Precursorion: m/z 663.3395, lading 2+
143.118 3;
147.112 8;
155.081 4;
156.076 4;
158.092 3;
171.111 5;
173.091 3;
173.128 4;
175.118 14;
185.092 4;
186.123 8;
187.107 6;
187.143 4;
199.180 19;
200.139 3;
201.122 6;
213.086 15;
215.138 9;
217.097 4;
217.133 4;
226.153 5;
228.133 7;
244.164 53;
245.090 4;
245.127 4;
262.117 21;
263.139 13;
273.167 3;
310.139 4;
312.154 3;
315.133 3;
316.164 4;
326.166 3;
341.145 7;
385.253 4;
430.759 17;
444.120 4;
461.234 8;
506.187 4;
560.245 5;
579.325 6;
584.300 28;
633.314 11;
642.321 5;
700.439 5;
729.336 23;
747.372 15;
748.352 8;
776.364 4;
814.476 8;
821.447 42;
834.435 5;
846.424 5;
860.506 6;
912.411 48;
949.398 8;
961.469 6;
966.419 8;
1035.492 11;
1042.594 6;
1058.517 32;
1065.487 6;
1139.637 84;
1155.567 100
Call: LGPPDVYPQDPK (99%)
Modifications: none
Elemental formula: C61H92N14O19
Calculated mass: 1324.6663 Da
Precursor neutral mass: 1324.664 Da
Order not shown by the fragments: L1-G2, P8-D10
Fragment annotation:
143.118 3 a2;
147.112 8 y1;
155.081 4 unknown;
156.076 4 unknown;
158.092 3 unknown;
171.111 5 b2;
173.091 3 unknown;
173.128 4 unknown;
175.118 14 unknown;
185.092 4 unknown;
186.123 8 unknown;
187.107 6 unknown;
187.143 4 unknown;
199.180 19 unknown;
200.139 3 unknown;
201.122 6 unknown;
213.086 15 unknown;
215.138 9 unknown;
217.097 4 unknown;
217.133 4 unknown;
226.153 5 y2-H2O;
228.133 7 unknown;
244.164 53 y2;
245.090 4 unknown;
245.127 4 unknown;
262.117 21 unknown;
263.139 13 unknown;
273.167 3 unknown;
310.139 4 internal PPD;
312.154 3 internal PDV;
315.133 3 unknown;
316.164 4 unknown;
326.166 3 unknown;
341.145 7 internal PQD;
385.253 4 unknown;
430.759 17 unknown;
444.120 4 unknown;
461.234 8 unknown;
506.187 4 unknown;
560.245 5 unknown;
579.325 6 unknown;
584.300 28 y5;
633.314 11 unknown;
642.321 5 unknown;
700.439 5 unknown;
729.336 23 unknown;
747.372 15 y6;
748.352 8 unknown;
776.364 4 unknown;
814.476 8 unknown;
821.447 42 unknown;
834.435 5 unknown;
846.424 5 y7;
860.506 6 unknown;
912.411 48 unknown;
949.398 8 unknown;
961.469 6 y8;
966.419 8 unknown;
1035.492 11 unknown;
1042.594 6 unknown;
1058.517 32 y9;
1065.487 6 b10-NH3;
1139.637 84 unknown;
1155.567 100 y10

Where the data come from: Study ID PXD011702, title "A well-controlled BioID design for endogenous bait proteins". Species sampled: Homo sapiens. Recorded for this sample: strain: HCT116; material: cells; treatment: doxorubicin and biotin; dose: doxorubicin 1 µM; biotin 50 µM; time: 24 h; medium: McCoy's 5A with dialyzed FBS; extract: streptavidin enrichment of biotinylated proteins. The proteins had been digested by trypsin. The mass spectrometer used for acquisition was Q Exactive. Processing: isotope clusters collapsed and converted to charge 1; other peaks left as measured.